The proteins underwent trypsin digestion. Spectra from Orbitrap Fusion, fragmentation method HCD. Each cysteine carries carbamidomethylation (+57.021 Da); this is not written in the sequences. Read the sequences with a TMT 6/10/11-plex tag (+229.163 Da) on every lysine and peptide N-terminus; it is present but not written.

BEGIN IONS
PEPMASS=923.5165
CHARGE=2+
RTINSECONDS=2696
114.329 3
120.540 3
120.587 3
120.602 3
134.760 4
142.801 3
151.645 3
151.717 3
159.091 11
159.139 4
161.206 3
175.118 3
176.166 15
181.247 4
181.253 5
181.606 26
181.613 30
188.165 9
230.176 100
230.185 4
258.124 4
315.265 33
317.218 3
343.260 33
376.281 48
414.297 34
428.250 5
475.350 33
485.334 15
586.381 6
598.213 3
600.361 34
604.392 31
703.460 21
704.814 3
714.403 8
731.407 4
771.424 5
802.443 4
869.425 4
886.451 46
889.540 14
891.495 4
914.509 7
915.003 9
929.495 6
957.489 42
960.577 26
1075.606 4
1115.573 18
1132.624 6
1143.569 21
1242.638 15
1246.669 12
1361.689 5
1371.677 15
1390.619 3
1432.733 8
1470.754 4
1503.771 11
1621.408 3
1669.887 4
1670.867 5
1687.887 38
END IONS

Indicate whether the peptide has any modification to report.
No modifications to list.

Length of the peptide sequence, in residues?
The peptide has 13 residues.

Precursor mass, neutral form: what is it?
The m/z less the proton mass (1.00728), all multiplied by 2, is 1845.018 Da.

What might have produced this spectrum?
IAADNGDAWVEVK, 0.99

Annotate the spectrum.
imm. W	159.091
int. AW	258.124
a1	315.265
b1	343.260
y1	376.281
b2	414.297
y2	475.350
b3	485.334
y3-H2O	586.381
b4	600.361
y3	604.392
y4	703.460
b5	714.403
b6	771.424
b7-NH3	869.425
b7	886.451
y5	889.540
p-H2O++	914.509
p-NH3++	915.003
a8	929.495
b8	957.489
y6	960.577
y7	1075.606
a9	1115.573
y8	1132.624
b9	1143.569
b10	1242.638
y9	1246.669
y10	1361.689
b11	1371.677
y11	1432.733
b12	1470.754
y12	1503.771

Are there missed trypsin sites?
The peptide contains none.

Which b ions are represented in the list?
b1, b2, b3, b4, b5, b6, b7, b8, b9, b10, b11 and b12.